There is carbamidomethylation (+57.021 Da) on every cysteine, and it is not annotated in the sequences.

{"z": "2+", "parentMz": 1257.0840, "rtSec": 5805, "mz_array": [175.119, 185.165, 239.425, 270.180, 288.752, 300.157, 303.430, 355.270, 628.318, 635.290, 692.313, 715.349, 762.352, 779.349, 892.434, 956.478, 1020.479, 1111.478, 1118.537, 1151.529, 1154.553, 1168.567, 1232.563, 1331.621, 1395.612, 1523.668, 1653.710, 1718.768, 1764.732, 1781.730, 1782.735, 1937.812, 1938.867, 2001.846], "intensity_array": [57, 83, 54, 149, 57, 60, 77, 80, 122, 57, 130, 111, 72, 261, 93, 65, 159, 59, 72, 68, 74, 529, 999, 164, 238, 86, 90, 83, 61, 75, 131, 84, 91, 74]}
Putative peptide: LVGLEGYEEQYPDQLSGGM[Oxidation]QQR (99%)
Molecular formula: C107H165N29O39S | Monoisotopic mass: 2512.1540 Da | Cleavages seen: 11 of 21 | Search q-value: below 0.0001 | From protein: Quaternary amine transport ATP-binding protein (BATR1942_20135, A0ABM5M468) | Measured neutral mass: 2512.153 Da | Residues the ladder does not order: L1-G3, L4-E5, G6-E9, P12-D13, G18-Q21
Identified fragments: 1232.56 y11 | 1168.57 y11-CH4SO | 779.35 y7 | 1395.61 y12 | 1331.62 y12-CH4SO | 1020.48 y9 | 270.18 b3 | 692.31 y6 | 628.32 y6-CH4SO | 715.35 y7-CH4SO | 892.43 y8 | 1523.67 y13 | 185.17 a2 | 2001.85 y17 | 1118.54 b10 | 762.35 y13++ | 1764.73 y15-NH3 | 635.29 y5 | 175.12 y1

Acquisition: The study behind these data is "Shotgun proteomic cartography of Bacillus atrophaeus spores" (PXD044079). The sample derives from Bacillus atrophaeus ATCC 9372. Recorded for this sample: strain: ATCC 9372; material: spores; extract: SDS-PAGE single band, trypsin digest. Enzyme used for proteolysis: trypsin. The measurements were made on Q Exactive HF.